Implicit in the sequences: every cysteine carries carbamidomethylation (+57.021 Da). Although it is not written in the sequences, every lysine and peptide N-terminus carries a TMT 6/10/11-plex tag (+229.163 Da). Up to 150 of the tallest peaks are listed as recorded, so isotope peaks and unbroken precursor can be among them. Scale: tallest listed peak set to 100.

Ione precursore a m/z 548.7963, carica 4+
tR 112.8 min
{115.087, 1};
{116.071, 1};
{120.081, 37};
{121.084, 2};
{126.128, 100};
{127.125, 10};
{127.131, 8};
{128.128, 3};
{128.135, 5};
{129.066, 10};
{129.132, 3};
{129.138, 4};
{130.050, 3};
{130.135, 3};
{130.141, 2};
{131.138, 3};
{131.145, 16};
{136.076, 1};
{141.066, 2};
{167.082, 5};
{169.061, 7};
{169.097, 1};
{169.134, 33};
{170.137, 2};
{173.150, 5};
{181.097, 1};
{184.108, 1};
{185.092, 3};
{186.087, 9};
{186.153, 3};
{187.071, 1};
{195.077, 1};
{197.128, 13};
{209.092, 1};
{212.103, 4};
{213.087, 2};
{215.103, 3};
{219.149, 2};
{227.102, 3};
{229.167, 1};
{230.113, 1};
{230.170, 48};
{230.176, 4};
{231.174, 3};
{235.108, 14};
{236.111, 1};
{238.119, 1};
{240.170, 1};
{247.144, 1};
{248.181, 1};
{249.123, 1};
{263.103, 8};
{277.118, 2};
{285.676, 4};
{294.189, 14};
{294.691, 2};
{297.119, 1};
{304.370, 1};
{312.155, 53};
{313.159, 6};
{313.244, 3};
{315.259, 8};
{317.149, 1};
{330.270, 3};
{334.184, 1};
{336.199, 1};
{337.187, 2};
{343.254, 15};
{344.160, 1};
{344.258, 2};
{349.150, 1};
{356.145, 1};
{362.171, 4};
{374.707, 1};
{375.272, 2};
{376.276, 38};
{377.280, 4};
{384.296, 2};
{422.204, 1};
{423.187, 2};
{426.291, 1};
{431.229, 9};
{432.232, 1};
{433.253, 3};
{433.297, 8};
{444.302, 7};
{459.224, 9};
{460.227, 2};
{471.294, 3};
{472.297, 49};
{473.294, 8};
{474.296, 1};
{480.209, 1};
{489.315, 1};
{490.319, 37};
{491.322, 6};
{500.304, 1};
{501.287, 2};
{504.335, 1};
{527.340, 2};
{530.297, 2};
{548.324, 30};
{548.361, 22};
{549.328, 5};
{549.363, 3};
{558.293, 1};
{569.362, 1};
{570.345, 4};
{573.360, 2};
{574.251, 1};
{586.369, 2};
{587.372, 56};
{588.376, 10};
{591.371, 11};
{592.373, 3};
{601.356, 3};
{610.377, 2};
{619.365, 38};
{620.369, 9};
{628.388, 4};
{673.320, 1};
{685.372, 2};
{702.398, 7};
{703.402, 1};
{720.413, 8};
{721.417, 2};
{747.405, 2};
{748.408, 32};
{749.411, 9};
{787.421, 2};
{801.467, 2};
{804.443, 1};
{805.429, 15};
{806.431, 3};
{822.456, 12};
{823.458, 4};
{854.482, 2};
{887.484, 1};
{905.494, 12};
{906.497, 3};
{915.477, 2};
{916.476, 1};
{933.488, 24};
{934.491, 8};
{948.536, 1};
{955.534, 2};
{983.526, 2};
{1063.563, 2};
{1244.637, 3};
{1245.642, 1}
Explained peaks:
| m/z | ion |
|---|---|
| 376.276 | y1 |
| 490.319 | y2 |
| 587.372 | y3 |
| 294.189 | y3^2 |
| 702.398 | y4 |
| 801.467 | y5 |
| 948.536 | y6 |
| 1063.563 | y7 |
| 343.254 | b1 |
| 472.297 | b2 |
| 619.365 | b3 |
| 748.408 | b4 |
| 805.429 | b5 |
| 933.488 | b6 |
| 1244.637 | b9 |
| 473.294 | y2-17 |
| 569.362 | y3-18 |
| 570.345 | y3-17 |
| 285.676 | y3-17^2 |
| 685.372 | y4-17 |
| 601.356 | b3-18 |
| 915.477 | b6-18 |
| 315.259 | a1 |
| 444.302 | a2 |
| 591.371 | a3 |
| 720.413 | a4 |
| 905.494 | a6 |
| 169.061 | internal EG-18 |
| 169.134 | internal PV-28 |
| 184.108 | internal PN-28 |
| 185.092 | internal DP-28 |
| 186.087 | internal GQ |
| 187.071 | internal EG |
| 197.128 | internal PV |
| 212.103 | internal PN |
| 213.087 | internal DP |
| 215.103 | internal VD |
| 219.149 | internal FV-28 |
| 235.108 | internal DF-28 |
| 247.144 | internal FV |
| 249.123 | internal EF-28 |
| 263.103 | internal DF |
| 277.118 | internal EF |
| 312.155 | internal PVD |
| 362.171 | internal VDF |
| 459.224 | internal PVDF |
| 558.293 | internal PVDFV |
| 673.320 | internal PVDFVD |
| 120.081 | F immonium |
| 230.170 | cleaved tag |
| 126.128 | reporter ion |
| 127.125 | reporter ion |
| 127.131 | reporter ion |
| 128.128 | reporter ion |
| 128.135 | reporter ion |
| 129.132 | reporter ion |
| 129.138 | reporter ion |
| 130.135 | reporter ion |
| 130.141 | reporter ion |
| 131.138 | reporter ion |
| 131.145 | reporter ion |
| 121.084 | F immonium M+1 |
| 170.137 | internal PV-28 M+1 |
| 231.174 | cleaved tag M+1 |
| 236.111 | internal DF-28 M+1 |
| 294.691 | y3^2 M+1 |
| 313.159 | internal PVD M+1 |
| 344.258 | b1 M+1 |
| 377.280 | y1 M+1 |
| 460.227 | internal PVDF M+1 |
| 474.296 | y2-17 M+1 |
| 491.322 | y2 M+1 |
| 588.376 | y3 M+1 |
| 592.373 | a3 M+1 |
| 620.369 | b3 M+1 |
| 703.402 | y4 M+1 |
| 721.417 | a4 M+1 |
| 749.411 | b4 M+1 |
| 806.431 | b5 M+1 |
| 906.497 | a6 M+1 |
| 916.476 | b6-18 M+1 |
| 934.491 | b6 M+1 |
| 1245.642 | b9 M+1 |
First choice: IEFEGQPVDFVDPNK, probability 0.99
Mods: only the fixed ones
Elemental formula: C95[13C]8H156N20[15N]2O30
Error: -0.3 ppm
Matched intensity: 81%
Bonds covered: 13 of 14
Protein: Carbamoyl-phosphate synthase [ammonia], mitochondrial (CPS1, P31327)
Observed mass: 2191.156 Da
Residues the ladder does not order: P7-V8

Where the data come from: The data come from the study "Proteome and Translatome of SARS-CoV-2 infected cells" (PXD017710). organism=Homo sapiens. Conditions of this sample: run type: fraction series; material: cells; fraction: 3. Digestion of the proteins employed trypsin. How were the spectra acquired? On Q Exactive HF, using HCD.